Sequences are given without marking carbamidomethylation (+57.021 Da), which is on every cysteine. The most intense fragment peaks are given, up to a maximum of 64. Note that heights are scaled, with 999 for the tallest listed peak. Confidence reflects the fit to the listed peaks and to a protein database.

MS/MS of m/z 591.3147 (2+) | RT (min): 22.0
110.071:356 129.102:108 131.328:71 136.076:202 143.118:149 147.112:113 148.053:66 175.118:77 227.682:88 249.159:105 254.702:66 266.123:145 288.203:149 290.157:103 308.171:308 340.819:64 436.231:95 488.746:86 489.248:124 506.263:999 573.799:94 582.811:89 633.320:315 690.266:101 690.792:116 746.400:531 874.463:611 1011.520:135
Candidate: AVHQLSEELR
Estimated confidence: 0.99
Modified residues: none; Formula: C50H84N16O17; Calculated mass: 1180.6200 Da; Precursor mass error: -4.4 ppm; Matched intensity: 74%; Bond coverage: 6 of 9; Protein match: Epiplakin (EPPK1, P58107); Cleavage: one end was not made by the enzyme; Order not shown by the fragments: A1-V2, S6-E8
Identified fragments:
  110.071 imm. H
  143.118 a2
  175.118 y1
  266.123 internal-HQ
  288.203 y2
  290.157 b3-H2O
  308.171 b3
  436.231 b4
  506.263 y8(2+)
  582.811 prec-NH3(2+)
  633.320 y5
  746.400 y6
  874.463 y7
  1011.520 y8

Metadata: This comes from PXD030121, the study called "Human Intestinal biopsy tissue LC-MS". Derived from Homo sapiens. Sample details: material: colon biopsy tissue; clinical group: severe ulcerative colitis; treatment: none (no infliximab history). The proteins underwent trypsin digestion. Fragmentation: HCD; instrument: Orbitrap Exploris 480.